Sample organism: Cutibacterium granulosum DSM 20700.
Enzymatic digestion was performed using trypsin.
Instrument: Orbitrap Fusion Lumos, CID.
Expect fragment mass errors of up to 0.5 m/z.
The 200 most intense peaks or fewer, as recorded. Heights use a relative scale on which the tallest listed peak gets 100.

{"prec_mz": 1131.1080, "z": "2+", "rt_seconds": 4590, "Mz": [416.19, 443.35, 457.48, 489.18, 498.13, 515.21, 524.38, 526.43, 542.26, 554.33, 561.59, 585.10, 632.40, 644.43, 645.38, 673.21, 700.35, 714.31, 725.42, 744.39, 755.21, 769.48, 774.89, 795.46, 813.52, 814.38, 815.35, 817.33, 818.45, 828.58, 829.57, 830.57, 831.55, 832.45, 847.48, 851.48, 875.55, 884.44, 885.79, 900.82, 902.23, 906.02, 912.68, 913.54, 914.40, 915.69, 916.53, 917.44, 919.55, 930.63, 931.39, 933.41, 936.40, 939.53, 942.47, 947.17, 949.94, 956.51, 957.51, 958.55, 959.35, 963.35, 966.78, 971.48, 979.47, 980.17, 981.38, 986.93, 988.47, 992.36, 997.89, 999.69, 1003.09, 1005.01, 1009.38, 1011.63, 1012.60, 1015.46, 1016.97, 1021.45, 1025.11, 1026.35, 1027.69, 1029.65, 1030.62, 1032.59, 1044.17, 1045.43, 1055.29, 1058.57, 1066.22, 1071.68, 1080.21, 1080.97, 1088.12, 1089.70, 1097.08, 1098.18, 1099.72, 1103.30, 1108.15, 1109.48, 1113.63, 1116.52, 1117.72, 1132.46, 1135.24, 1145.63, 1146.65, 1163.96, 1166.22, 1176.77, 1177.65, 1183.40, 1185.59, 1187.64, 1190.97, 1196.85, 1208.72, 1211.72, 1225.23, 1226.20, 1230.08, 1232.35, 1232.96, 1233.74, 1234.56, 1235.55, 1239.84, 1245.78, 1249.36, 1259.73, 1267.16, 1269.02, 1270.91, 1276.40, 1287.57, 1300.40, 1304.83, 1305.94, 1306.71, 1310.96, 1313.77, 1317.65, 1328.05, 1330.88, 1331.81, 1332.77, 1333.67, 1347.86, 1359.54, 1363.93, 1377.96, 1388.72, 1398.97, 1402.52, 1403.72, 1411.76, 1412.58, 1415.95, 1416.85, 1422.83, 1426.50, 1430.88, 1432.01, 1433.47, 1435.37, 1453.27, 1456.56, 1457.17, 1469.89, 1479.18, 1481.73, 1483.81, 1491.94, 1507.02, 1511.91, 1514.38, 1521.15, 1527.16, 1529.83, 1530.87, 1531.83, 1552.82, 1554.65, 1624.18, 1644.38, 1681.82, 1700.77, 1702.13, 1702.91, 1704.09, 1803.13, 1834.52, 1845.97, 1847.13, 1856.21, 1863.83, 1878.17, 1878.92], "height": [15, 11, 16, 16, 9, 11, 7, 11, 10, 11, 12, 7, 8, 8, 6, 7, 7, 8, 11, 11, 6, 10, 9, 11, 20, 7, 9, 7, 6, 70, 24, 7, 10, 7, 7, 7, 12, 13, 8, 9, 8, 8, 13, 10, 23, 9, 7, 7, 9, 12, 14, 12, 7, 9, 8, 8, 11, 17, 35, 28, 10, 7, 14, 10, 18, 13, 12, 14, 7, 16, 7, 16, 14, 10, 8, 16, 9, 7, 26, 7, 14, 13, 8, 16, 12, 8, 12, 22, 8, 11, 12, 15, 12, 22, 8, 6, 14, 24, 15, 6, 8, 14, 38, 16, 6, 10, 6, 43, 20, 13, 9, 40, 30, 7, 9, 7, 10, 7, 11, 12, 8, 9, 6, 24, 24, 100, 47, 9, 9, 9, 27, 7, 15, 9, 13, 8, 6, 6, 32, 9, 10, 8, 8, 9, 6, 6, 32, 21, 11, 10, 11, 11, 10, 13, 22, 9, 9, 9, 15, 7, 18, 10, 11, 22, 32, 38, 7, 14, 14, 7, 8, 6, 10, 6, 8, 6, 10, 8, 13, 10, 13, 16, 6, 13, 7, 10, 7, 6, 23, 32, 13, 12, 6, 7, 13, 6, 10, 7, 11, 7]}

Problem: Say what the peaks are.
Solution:
416.19 y4
813.52 b8-H2O
814.38 b8-H2O iso1
828.58 y8
829.57 y8 iso1
831.55 b8
832.45 b8 iso1
912.68 b9-H2O
930.63 b9
957.51 y9
1011.63 b10-H2O
1012.60 b10-H2O iso1
1029.65 b10
1030.62 b10 iso1
1058.57 y10
1145.63 y11
1146.65 y11 iso1
1304.83 b13
1305.94 b13 iso1
1313.77 y13-H2O
1331.81 y13
1332.77 y13 iso1
1415.95 b14-H2O
1430.88 y14
1529.83 y15
1530.87 b15
1531.83 b15 iso1
1845.97 b18
1847.13 b18 iso1

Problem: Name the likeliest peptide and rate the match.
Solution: LEGAFTLVVVSSTEPDTVVAAR (99%)